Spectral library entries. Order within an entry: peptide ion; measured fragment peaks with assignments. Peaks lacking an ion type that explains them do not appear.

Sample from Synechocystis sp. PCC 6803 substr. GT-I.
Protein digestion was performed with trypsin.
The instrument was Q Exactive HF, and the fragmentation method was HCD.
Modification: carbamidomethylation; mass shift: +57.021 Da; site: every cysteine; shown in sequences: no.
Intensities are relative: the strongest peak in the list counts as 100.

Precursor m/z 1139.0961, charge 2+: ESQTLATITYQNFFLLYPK
244.166	80	y2
327.130	29	b3-18
407.229	69	y3
428.177	57	b4-18
446.188	27	b4
541.261	47	b5-18
612.298	22	b6-18
633.397	20	y5
713.345	41	b7-18
826.434	27	b8-18
1041.584	20	y8
1065.559	34	y18-18^2+
1169.638	24	y9
1332.698	41	y10
1433.747	100	y11
1546.836	49	y12
1647.882	76	y13
1718.919	63	y14
Probability: 99%

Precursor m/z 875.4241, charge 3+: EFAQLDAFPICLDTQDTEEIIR
183.149	29	internal PI-28
200.103	20	internal AQ
211.144	18	internal PI
229.118	8	internal LD
246.127	23	internal IC-28
249.123	20	a2
274.122	15	internal IC
277.118	18	b2
288.203	24	y2
300.156	9	internal LDA
330.145	15	b3-18
347.171	17	internal FAQ
348.155	10	b3
357.176	7	internal QLD
371.174	37	internal PIC
389.149	21	internal CLD
401.287	19	y3
428.214	10	internal AQLD
458.203	18	b4-18
476.214	12	b4
484.259	8	internal PICL
530.330	22	y4
571.287	11	b5-18
589.298	10	b5
599.286	32	internal PICLD
659.372	18	y5
686.312	14	b6-18
704.324	10	b6
737.845	9	y12-18^2+
757.351	16	b7-18
760.420	52	y6
775.362	28	b7
842.914	21	y14-18^2+
851.920	33	y14^2+
904.419	12	b8-18
922.430	55	b8
925.455	8	y15^2+
985.496	8	y8-18
986.484	16	y8-17
1003.507	47	y8
1104.553	70	y9
1132.569	7	b10
1201.570	19	y10-18
1219.581	100	y10
1314.653	10	y11-18
1332.665	53	y11
1474.685	12	y12-18
1475.680	14	y12-17
1492.694	55	y12
1702.832	13	y14
Probability: 99%

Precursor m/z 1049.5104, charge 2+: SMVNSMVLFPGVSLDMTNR
191.085	4	a2
202.082	2	internal NS
214.119	2	internal VN
219.080	8	b2
300.138	2	b3-18
301.152	2	internal VNS
318.148	5	b3
333.123	4	internal NSM
414.180	2	b4-18
432.191	8	b4
501.213	4	b5-18
519.223	5	b5
521.251	11	y4
545.274	3	y10^2+
632.254	6	b6-18
636.276	2	y5
650.264	4	b6
731.317	4	b7-18
749.332	4	b7
836.394	9	y7
844.407	2	b8-18
845.397	2	b8-17
862.418	3	b8
992.483	6	y9
1071.522	2	y10-18
1072.514	3	y10-17
1089.536	100	y10
1219.587	2	y11-17
1236.605	40	y11
1349.689	37	y12
1448.757	19	y13
1579.800	5	y14
1666.830	4	y15
1780.877	3	y16
Probability: 99%

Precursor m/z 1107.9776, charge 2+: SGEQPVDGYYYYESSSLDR
169.134	17	internal PV-28
175.119	19	y1
187.071	9	internal GE
197.129	7	internal PV
240.098	17	internal EQ-18
246.108	5	a3
256.093	4	b3-18
258.109	20	internal EQ
273.119	3	y2-17
274.103	46	b3
290.146	6	y2
312.155	20	internal PVD
315.130	8	internal GEQ
325.187	4	internal QPV
336.119	3	internal DGY
369.177	6	internal PVDG
374.167	4	a4
384.152	10	b4-18
402.162	33	b4
403.230	3	y3
481.206	3	b5-18
490.262	6	y4
499.214	8	b5
532.241	8	internal PVDGY
577.294	9	y5
580.271	4	b6-18
598.283	10	b6
664.326	27	y6
695.302	10	b7-18
713.310	5	b7
770.331	3	b8
793.369	23	y7
898.393	3	y15-18^2+
907.399	29	y15^2+
915.384	3	b9-18
933.393	7	b9
956.432	41	y8
962.423	14	y16-18^2+
1096.456	4	b10
1119.496	50	y9
1282.559	59	y10
1445.623	17	y11
1502.644	62	y12
1600.649	4	y13-17
1617.672	59	y13
1716.739	13	y14
1795.781	6	y15-18
1813.794	100	y15
Probability: 99%